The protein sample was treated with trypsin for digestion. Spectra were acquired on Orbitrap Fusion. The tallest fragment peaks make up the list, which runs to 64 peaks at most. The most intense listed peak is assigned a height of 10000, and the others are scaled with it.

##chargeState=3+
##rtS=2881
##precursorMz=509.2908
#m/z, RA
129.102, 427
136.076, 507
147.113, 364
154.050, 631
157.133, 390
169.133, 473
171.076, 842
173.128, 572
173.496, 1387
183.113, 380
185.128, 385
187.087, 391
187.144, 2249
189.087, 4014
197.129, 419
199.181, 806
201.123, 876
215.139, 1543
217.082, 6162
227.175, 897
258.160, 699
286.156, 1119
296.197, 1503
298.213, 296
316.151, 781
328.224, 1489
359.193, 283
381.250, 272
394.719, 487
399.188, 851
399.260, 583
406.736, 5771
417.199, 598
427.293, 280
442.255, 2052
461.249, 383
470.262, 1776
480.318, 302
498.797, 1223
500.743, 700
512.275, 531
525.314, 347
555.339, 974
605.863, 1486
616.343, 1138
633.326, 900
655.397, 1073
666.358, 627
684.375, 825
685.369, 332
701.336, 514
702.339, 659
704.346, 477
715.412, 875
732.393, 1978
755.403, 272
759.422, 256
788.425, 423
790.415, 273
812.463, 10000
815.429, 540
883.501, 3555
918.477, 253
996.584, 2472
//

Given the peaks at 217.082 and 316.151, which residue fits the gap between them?
Gap 99.069: valine (V), residue mass 99.068.

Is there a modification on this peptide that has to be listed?
No, nothing to report.

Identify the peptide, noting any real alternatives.
#1 SEVTILAPVTRPDK, 0.99

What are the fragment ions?
147.113: y1; 359.193: y3; 616.343: y5; 715.412: y6; 812.463: y7; 406.736: y7^2+; 883.501: y8; 442.255: y8^2+; 996.584: y9; 498.797: y9^2+; 555.339: y10^2+; 605.863: y11^2+; 655.397: y12^2+; 217.082: b2; 316.151: b3; 417.199: b4; 129.102: y1-18; 399.188: b4-18; 512.275: b5-18; 189.087: a2; 157.133: int LA-28; 169.133: int PV-28; 173.128: int VT-28; 183.113: int VT-18; 185.128: int LA; 187.144: int TI-28; 197.129: int PV; 199.181: int IL-28; 201.123: int VT; 215.139: int TI; 227.175: int IL; 298.213: int ILA; 328.224: int TIL; 381.250: int LAPV; 399.260: int TILA; 427.293: int VTIL; 666.358: int PVTRPD
Apparently also in the isolation window: VWVYPPEK, 2+, precursor 509.27. Ions: 286.156: b2; 470.262: y4; 633.326: y5; 732.393: y6; 918.477: y7